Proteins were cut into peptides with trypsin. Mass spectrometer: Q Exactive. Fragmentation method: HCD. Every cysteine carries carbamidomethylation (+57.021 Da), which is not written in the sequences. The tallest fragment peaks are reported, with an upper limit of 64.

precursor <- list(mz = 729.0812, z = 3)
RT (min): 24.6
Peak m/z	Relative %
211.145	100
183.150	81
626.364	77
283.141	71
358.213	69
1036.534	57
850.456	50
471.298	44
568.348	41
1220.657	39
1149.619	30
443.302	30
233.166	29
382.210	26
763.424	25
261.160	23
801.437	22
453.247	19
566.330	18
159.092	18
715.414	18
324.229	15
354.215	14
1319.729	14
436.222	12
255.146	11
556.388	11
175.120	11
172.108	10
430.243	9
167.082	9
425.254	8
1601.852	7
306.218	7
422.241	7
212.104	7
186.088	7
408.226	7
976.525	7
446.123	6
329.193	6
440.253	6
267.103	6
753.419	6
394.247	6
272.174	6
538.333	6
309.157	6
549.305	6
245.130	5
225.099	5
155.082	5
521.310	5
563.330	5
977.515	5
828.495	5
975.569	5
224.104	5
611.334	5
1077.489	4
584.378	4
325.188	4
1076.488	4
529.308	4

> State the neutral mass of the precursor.
It comes to 2184.222 Da, via (m/z − 1.00728) × 3.

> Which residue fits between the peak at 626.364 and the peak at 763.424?
The gap is 137.060, which matches histidine (H), residue mass 137.059.

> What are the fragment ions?
175.120,y1
272.174,y2
329.193,y3
430.243,y4
529.308,y5
626.364,y6
763.424,y7
850.456,y8
1036.534,y9
1149.619,y10
1220.657,y11
1319.729,y12
1601.852,y15
801.437,y15^2
211.145,b2
324.229,b3
471.298,b4
584.378,b5
255.146,y2-17
306.218,b3-18
183.150,a2
443.302,a4
556.388,a5
155.082,int. PG
186.088,int. GQ
225.099,int. SH
233.166,int. IF-28
261.160,int. IF
283.141,int. PGQ
358.213,int. PIF
382.210,int. PGQV
453.247,int. PGQVA
566.330,int. PGQVAL
568.348,int. PIFLP
159.092,immonium W

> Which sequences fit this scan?
LPIFLPGQVALWSHPVTGPR [near certain, 99%]